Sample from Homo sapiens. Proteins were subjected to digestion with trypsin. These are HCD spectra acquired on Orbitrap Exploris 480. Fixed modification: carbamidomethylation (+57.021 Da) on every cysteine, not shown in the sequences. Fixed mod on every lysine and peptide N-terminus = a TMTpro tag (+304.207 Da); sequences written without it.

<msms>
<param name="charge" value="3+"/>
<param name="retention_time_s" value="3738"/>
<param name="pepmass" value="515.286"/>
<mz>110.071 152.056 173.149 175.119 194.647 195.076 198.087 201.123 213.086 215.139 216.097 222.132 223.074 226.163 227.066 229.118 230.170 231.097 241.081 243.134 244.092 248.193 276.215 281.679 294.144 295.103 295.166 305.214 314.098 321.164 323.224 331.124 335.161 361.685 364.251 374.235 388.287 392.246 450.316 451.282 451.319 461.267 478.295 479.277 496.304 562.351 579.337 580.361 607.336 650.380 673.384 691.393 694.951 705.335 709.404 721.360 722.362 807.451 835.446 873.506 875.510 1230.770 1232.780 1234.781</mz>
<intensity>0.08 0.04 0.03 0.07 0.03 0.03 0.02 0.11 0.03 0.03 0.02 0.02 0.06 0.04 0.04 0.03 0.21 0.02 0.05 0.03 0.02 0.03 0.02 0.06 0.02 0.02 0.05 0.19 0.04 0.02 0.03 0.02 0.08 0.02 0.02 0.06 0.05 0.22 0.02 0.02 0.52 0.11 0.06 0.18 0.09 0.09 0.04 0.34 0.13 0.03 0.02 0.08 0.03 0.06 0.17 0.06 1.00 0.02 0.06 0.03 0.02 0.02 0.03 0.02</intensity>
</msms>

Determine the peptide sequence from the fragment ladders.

The 3+ precursor ion, m/z 515.286, has neutral mass 1542.836 Da.

y ladder as read from the C-terminus, with water plus a proton (19.018) as the base:
y1 451.319: +432.301 = K(+304.21)
y2 580.361: +129.042 = E
y3 709.404: +129.043 = E
Whole peptide (MH+) minus the last y ion: 834.44 = an unassigned stretch

Take a proton (1.007) as the start and read the b series from the N-terminus:
b1 392.246: +391.239 = S with the terminal +304.21
b2 479.277: +87.031 = S
b3 607.336: +128.059 = Q
b4 722.362: +115.026 = D
b5 835.446: +113.084 = L/I
Subtracting water and the last b ion from MH+: 690.39 = an unassigned stretch

The matching sequence is SSQDLEEK, which has a calculated mass of 1542.839 Da. The masses do not tell L from I, so that choice is not read from the ladders.

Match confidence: 0.99
Ions assigned: SQ-H2O internal 198.087, DL-CO internal 201.123, LE-CO internal 215.139, SQ internal 216.097, y1^2+ 226.163, DL internal 229.118, LE internal 243.134, QD internal 244.092, y2-H2O^2+ 281.679, tag ion 305.214, SQD internal 331.124, a1 364.251, b1 392.246, a2 451.282, y1 451.319, b2-H2O 461.267, b2 479.277, y2-H2O 562.351, a3 579.337, y2 580.361, b3 607.336, y3-H2O 691.393, b4-NH3 705.335, y3 709.404, b4 722.362, a5 807.451, b5 835.446